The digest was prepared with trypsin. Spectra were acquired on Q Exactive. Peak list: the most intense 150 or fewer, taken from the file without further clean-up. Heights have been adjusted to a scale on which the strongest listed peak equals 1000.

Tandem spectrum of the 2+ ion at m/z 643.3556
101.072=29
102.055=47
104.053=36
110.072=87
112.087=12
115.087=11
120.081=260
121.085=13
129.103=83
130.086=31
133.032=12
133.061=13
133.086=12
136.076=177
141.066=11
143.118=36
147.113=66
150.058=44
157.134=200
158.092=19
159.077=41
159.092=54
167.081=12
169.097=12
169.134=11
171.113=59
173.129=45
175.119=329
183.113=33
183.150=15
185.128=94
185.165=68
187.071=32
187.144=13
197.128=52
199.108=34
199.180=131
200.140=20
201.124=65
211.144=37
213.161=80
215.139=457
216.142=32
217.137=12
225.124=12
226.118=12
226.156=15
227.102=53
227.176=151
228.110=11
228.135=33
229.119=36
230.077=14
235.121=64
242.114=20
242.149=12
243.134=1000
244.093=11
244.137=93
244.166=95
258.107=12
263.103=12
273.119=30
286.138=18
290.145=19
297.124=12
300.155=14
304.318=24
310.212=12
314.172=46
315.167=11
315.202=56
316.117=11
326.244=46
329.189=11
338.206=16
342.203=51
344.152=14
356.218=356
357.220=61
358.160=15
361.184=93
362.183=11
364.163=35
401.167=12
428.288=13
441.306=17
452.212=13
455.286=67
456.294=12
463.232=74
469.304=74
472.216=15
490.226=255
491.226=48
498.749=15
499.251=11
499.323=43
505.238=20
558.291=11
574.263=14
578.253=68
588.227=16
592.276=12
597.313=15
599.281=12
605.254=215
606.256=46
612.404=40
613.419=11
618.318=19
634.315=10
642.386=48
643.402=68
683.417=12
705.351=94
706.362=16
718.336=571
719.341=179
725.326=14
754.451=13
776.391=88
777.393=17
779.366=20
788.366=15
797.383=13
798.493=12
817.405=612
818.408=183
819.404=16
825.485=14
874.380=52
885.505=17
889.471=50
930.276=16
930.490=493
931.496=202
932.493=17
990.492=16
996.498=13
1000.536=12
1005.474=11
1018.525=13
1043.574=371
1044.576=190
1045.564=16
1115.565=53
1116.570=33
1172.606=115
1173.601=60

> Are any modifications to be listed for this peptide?
No, nothing to report.

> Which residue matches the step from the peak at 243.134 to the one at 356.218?
The spacing of 113.084 matches leucine or isoleucine (L/I), whose residue mass is 113.084.

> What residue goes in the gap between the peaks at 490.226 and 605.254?
Between the peaks lies a gap of 115.028, matching aspartate (D), for which the residue mass is 115.027.

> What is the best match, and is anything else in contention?
IEILVLDEADR
Probability correct: 99%
Other possibilities: none

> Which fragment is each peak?
* 243.134 = b2
* 817.405 = y7
* 718.336 = y6
* 930.490 = y8
* 215.139 = a2
* 1043.574 = y9
* 356.218 = b3
* 175.119 = y1
* 490.226 = y4
* 605.254 = y5
* 931.496 = y8 M+1
* 1044.576 = y9 M+1
* 818.408 = y7 M+1
* 719.341 = y6 M+1
* 227.176 = internal IL
* 199.180 = internal IL-CO
* 1172.606 = y10
* 361.184 = y3
* 244.137 = b2 M+1
* 213.161 = internal LV
* 469.304 = b4
* 185.165 = internal LV-CO
* 455.286 = internal EILV
* 201.124 = internal LD-CO
* 357.220 = b3 M+1
* 1173.601 = y10 M+1
* 491.226 = y4 M+1
* 102.055 = Imm-E
* 326.244 = internal ILV
* 606.256 = y5 M+1
* 159.077 = internal AD-CO
* 229.119 = internal LD
* 216.142 = a2 M+1
* 187.071 = internal AD
* 273.119 = y2-NH3
* 290.145 = y2
* 158.092 = y1-NH3
* 932.493 = y8 M+2
* 441.306 = a4
* 338.206 = b3-H2O
* 819.404 = y7 M+2
* 588.227 = y5-NH3
* 358.160 = internal LDE
* 472.216 = y4-H2O
* 112.087 = Imm-R-NH3
* 456.294 = internal EILV M+1
* 225.124 = b2-H2O
* 316.117 = internal DEA

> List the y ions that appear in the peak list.
y1, y2, y3, y4, y5, y6, y7, y8, y9 and y10.

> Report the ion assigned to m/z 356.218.
The identity of the m/z 356.218 peak is b3: the first 3 residues (IEI), charge 1+.

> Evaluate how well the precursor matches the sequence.
Calculation gives m/z 643.3535, hence an error of +3.2 ppm.